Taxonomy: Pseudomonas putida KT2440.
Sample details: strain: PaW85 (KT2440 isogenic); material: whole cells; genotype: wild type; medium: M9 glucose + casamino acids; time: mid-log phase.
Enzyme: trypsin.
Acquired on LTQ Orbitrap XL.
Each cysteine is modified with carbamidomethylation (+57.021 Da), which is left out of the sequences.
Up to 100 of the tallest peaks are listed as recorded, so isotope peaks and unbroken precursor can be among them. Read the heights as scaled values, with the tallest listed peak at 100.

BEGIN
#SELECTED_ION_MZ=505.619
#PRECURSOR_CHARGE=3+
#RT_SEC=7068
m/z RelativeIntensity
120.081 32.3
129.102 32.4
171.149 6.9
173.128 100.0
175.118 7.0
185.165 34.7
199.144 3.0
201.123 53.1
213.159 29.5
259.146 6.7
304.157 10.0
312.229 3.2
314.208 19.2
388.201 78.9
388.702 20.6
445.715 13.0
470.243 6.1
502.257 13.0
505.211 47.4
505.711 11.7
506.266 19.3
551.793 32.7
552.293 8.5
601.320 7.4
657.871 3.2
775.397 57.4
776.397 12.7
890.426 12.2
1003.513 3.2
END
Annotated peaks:
* 175.118 = y1 +R
* 470.243 = y4 +AHS
* 304.157 = y5^2 +H
* 775.397 = y7 +PA
* 388.201 = y7^2
* 890.426 = y8 +D
* 445.715 = y8^2
* 1003.513 = y9 +L
* 502.257 = y9^2
* 551.793 = y10^2 +V
* 601.320 = y11^2 +V
* 657.871 = y12^2 +L
* 201.123 = b2 +SI
* 314.208 = b3 +L
* 173.128 = a2
* 171.149 = internal VV-CO
* 185.165 = internal LV-CO
* 199.144 = internal VV
* 213.159 = internal LV
* 312.229 = internal LVV
* 388.702 = y7^2 isotope
* 552.293 = y10^2 isotope
* 776.397 = y7 isotope
Leading candidate: SILVVLDPAHAHSR
Estimated probability: 99%
Calculated monoisotopic mass: 1513.8365 Da | Intensity explained: 78% | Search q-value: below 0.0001 | Species: Pseudomonas putida | Order not shown by the fragments: S1-I2, P8-A9, A11-S13